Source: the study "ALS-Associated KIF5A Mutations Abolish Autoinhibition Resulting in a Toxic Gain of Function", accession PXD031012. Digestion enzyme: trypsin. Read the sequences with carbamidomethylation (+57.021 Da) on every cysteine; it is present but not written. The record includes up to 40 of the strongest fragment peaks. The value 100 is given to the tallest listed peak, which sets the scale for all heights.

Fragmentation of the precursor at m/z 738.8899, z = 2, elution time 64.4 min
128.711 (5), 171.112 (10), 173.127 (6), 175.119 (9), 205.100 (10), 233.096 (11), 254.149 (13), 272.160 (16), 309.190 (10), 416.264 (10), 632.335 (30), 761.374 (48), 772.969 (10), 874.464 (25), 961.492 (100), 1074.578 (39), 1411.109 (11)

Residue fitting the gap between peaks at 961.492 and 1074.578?
Difference 113.086, in line with leucine or isoleucine (L/I) (residue mass 113.084).

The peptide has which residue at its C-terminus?
R, arginine.

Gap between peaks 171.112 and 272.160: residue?
Difference 101.048, in line with threonine (T) (residue mass 101.048).

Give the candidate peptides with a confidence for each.
VATMLSLESELQR
Estimated probability: 99%
Other candidates: none close

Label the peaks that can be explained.
b2 (171.112) | y1 (175.119) | TM-CO internal (205.100) | TM internal (233.096) | b3-H2O (254.149) | b3 (272.160) | y3 (416.264) | y5 (632.335) | y6 (761.374) | y7 (874.464) | y8 (961.492) | y9 (1074.578)

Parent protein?
Kinesin heavy chain isoform 5A (KIF5A, Q12840), residues 523 to 535.

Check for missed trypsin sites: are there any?
No missed cleavages.